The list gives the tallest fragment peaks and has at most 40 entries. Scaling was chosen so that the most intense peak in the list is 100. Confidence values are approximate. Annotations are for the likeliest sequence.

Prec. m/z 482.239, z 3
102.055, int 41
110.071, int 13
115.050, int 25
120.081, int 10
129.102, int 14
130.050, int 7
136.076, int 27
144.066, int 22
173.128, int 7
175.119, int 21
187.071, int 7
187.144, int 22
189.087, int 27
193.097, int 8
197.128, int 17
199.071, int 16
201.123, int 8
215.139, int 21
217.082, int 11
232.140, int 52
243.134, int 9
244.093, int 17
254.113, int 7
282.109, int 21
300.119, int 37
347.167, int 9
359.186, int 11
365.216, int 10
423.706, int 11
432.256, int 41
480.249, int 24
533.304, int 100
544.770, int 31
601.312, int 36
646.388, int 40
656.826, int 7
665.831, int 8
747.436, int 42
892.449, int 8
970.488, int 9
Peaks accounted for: 102.055 is imm. E, 115.050 is b2, 175.119 is y1, 232.140 is y2, 244.093 is b3, 347.167 is y3, 359.186 is y6^2, 423.706 is y7^2, 480.249 is y8^2, 544.770 is y9^2, 601.312 is y10^2, 656.826 is y11-18^2, 665.831 is y11^2
Best match: GGELELEVRDDGR (prob. 99%)
Mods: none; Monoisotopic mass: 1443.6954 Da; Bonds covered: 9 of 12; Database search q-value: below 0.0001; Protein match: Phenazine biosynthesis like protein domain containing (LOC127351116, A0A8P4KPN2); Location: 262-274; Organism: Dicentrarchus labrax

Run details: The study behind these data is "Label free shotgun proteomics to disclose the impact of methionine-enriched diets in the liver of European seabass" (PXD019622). The sample analysed here came from Dicentrarchus labrax. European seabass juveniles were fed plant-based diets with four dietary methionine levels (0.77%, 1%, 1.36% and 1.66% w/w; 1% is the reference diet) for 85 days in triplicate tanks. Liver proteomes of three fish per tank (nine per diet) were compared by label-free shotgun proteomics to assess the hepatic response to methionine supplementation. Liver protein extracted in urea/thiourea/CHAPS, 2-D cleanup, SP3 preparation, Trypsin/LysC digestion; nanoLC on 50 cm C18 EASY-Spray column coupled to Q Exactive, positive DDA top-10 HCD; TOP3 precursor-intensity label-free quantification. Conditions of this sample: material: liver; time: 85 days of feeding. Cleaved with trypsin. Data acquired on Q Exactive.